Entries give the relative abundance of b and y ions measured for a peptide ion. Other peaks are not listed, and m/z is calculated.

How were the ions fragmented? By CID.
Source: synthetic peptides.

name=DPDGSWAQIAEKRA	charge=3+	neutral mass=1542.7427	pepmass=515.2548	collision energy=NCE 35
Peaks
213.087   120 <b2>
246.156   126 <y2>
252.150   12 <y4++>
328.114   138 <b3>
344.211   46 <y6++>
374.251   100 <y3>
385.135   117 <b4>
408.240   137 <y7++>
443.759   409 <y8++>
472.167   266 <b5>
503.294   1000 <y4>
536.799   341 <y9++>
574.331   79 <y5>
580.315   191 <y10++>
608.825   671 <y11++>
658.247   354 <b6>
666.339   980 <y12++>
687.415   162 <y6>
727.855   467 <b13++>
729.284   61 <b7>
815.473   82 <y7>
857.342   79 <b8>
886.510   212 <y8>
1170.506   6 <b11>

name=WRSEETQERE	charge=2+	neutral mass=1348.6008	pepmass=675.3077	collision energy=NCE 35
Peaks
304.162   323 <y2>
343.188   270 <b2>
395.180   27 <b6++>
396.180   22 <y6++>
430.220   47 <b3>
433.204   79 <y3>
459.209   5 <b7++>
504.217   1 <y8++>
559.262   449 <b4>
561.263   83 <y4>
582.268   120 <y9++>
601.781   1000 <b9++>
662.310   527 <y5>
688.305   498 <b5>
789.353   122 <b6>
791.353   430 <y6>
917.411   241 <b7>
920.396   138 <y7>
1007.428   856 <y8>
1046.454   540 <b8>
1202.555   3 <b9>

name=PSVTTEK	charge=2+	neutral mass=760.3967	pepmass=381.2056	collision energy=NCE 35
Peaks
147.113   63 <y1>
185.092   32 <b2>
276.155   10 <y2>
284.160   518 <b3>
289.163   13 <y5++>
332.679   32 <y6++>
377.203   3 <y3>
478.251   1000 <y4>
486.256   8 <b5>
615.298   69 <b6>
664.351   414 <y6>

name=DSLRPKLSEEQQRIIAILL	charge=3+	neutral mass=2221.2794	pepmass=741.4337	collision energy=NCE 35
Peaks
245.186   37 <y2>
285.156   2 <b5++>
316.150   4 <b3>
349.203   2 <b6++>
358.270   6 <y3>
406.292   3 <y7++>
429.307   8 <y4>
449.261   2 <b8++>
470.321   5 <y8++>
472.251   17 <b4>
513.783   10 <b9++>
534.350   3 <y9++>
542.391   5 <y5>
569.304   7 <b5>
578.304   11 <b10++>
598.872   74 <y10++>
642.333   19 <b11++>
655.475   9 <y6>
663.393   9 <y11++>
697.399   216 <b6>
706.362   17 <b12++>
706.909   7 <y12++>
763.451   4 <y13++>
784.413   16 <b13++>
810.483   25 <b7>
811.576   10 <y7>
827.499   8 <y14++>
840.955   30 <b14++>
876.025   17 <y15++>
897.497   144 <b15++>
897.515   144 <b8>
933.016   397 <b16++>
939.635   22 <y8>
954.075   20 <y16++>
989.558   1000 <b17++>
1010.617   6 <y17++>
1026.558   6 <b9>
1046.100   107 <b18++>
1067.693   7 <y9>
1155.600   2 <b10>
1196.736   7 <y10>
1283.659   1 <b11>
1325.779   1 <y11>
1412.811   1 <y12>